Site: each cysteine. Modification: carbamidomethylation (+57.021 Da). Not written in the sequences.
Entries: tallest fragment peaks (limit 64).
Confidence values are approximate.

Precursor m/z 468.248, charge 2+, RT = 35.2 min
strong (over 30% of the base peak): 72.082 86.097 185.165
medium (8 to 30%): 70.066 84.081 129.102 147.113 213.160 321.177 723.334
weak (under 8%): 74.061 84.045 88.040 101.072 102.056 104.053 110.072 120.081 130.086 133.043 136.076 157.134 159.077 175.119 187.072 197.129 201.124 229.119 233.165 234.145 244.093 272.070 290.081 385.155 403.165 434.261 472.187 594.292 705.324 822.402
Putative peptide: LVECLSSK, 0.99
Elemental formula: C39H70N10O14S; Calculated monoisotopic mass: 934.4794 Da; Explained intensity: 86%; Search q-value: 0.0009; Order not fixed by the main ion series: none
Ion assignments:
- 72.082: immonium V
- 84.045: immonium E-H2O
- 84.081: immonium K-NH3
- 86.097: immonium L/I
- 102.056: immonium E
- 129.102: y1-H2O
- 130.086: y1-NH3
- 133.043: immonium C(cam)
- 147.113: y1
- 185.165: a2
- 201.124: internal LS
- 213.160: b2
- 229.119: internal VE
- 234.145: y2
- 272.070: internal EC-H2O
- 290.081: internal EC
- 321.177: y3
- 385.155: internal ECL-H2O
- 403.165: internal ECL
- 434.261: y4
- 594.292: y5
- 705.324: y6-H2O
- 723.334: y6
- 822.402: y7

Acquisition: Digest: trypsin. Spectra were acquired on Q Exactive.